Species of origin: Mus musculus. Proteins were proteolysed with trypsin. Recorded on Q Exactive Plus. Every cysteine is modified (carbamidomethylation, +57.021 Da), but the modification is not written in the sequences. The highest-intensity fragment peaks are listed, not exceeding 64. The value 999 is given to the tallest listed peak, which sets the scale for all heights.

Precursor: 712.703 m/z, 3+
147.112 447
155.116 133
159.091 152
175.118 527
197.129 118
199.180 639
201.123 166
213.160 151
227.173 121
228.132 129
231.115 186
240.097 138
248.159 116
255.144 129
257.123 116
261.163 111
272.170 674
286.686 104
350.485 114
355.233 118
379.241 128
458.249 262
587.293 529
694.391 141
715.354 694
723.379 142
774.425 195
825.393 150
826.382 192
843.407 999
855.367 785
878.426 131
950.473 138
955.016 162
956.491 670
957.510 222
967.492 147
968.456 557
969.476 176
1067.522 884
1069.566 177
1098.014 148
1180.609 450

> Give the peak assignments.
y1 = 175.118; y2 = 272.170; y3 = 458.249; y4 = 587.293; y5 = 715.354; y6 = 843.407; y7 = 956.491; y8 = 1069.566; b8 = 855.367; b9 = 968.456; b10 = 1067.522; b11 = 1180.609; y2-17 = 255.144; y6-18 = 825.393; y6-17 = 826.382; internal VI = 213.160; internal QQ = 257.123; internal LLQ = 355.233; immonium W = 159.091

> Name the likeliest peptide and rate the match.
DDM[Oxidation]ALGHVIVLLQQEWPR
Probability correct: 99%
Also possible: nothing close

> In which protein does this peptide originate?
Integrator complex subunit 10 (Ints10, Q8K2A7), residues 582 to 599.

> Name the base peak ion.
m/z 843.407: y6, the last 6 residues (QQEWPR), charge 1+.